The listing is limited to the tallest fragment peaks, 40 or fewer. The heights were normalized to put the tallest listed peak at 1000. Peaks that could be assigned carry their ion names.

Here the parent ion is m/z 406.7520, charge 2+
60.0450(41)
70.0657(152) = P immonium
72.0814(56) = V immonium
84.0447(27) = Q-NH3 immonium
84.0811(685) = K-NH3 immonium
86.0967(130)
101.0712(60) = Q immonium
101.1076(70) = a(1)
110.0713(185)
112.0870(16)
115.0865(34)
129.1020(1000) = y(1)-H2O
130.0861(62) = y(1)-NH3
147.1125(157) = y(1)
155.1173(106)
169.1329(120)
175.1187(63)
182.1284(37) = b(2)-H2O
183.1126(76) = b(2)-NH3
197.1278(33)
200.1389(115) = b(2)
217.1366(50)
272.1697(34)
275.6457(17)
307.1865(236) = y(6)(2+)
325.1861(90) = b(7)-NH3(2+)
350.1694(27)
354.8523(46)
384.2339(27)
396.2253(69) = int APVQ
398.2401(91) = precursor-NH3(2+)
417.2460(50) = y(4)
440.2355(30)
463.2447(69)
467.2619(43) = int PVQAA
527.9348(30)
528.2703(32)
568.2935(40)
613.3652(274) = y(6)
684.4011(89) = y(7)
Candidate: KAPVQAAK
Posterior probability: 0.98
Mods: none
Elemental formula: C36H65N11O10
Monoisotopic mass: 811.4916 Da
Error: -2.6 ppm
Share of listed intensity explained: 75%
Source protein: MICAL-like protein 2 (MICALL2, Q8IY33)
Taxon: Homo sapiens
Neutral mass: 811.489 Da
Residues whose order the peaks leave open: P3-V4, Q5-A7

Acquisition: The sample is from Homo sapiens. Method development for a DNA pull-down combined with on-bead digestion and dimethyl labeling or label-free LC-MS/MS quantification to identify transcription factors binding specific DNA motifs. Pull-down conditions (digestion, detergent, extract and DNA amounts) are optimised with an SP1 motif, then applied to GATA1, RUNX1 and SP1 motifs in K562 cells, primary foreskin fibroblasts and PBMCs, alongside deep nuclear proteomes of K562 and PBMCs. Conditions of this sample: strain: K562; treatment: none (nuclear proteome); extract: nuclear extract, FASP digest; method: label-free, SAX fractionation; fraction: SAX pH 11. Cleavage enzyme: trypsin. Method used for fragmentation: HCD.